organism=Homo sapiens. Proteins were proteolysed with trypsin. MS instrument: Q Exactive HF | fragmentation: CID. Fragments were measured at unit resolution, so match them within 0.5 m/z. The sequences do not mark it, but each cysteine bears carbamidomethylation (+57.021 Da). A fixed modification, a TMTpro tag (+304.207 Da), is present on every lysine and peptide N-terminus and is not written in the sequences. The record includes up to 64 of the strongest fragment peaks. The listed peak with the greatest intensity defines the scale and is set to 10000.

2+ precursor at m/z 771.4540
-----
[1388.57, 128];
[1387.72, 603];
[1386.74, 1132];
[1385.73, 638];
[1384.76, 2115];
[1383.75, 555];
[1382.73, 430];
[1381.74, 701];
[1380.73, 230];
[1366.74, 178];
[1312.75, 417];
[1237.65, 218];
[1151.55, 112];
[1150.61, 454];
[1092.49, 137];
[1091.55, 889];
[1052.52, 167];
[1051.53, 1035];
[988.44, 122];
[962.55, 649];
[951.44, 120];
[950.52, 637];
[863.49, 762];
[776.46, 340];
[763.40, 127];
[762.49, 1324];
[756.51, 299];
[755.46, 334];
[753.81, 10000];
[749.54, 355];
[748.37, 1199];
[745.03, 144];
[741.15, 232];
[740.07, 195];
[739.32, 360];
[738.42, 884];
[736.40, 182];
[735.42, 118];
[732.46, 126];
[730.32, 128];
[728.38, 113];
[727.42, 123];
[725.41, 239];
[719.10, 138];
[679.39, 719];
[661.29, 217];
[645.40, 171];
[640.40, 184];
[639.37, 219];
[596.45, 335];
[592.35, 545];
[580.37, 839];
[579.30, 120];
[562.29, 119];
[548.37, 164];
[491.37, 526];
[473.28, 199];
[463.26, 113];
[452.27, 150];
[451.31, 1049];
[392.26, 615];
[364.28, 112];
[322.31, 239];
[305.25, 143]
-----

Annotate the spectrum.
y1: 451.31
y2: 580.37
y4: 776.46
y6: 950.52
y7: 1051.53
y8: 1150.61
b1: 392.26
b2: 491.37
b3: 592.35
b7: 962.55
b8: 1091.55
b5-18: 748.37
a5: 738.42
precursor-18(2+): 762.49
y1 isotope: 452.27
b5-18 isotope: 749.54
y6 isotope: 951.44
y7 isotope: 1052.52
b8 isotope: 1092.49
y8 isotope: 1151.55

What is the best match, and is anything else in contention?
SVTSSPVEK, confident, 99%

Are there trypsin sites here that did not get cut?
No missed cleavages.

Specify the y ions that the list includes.
y1, y2, y4, y6, y7 and y8.

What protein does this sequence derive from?
Meiosis regulator and mRNA stability factor 1 (MARF1, Q9Y4F3), residues 712 to 720.

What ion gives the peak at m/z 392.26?
Ion: b1. m/z: 392.26. Corresponds to the first residue (S), charge 1+.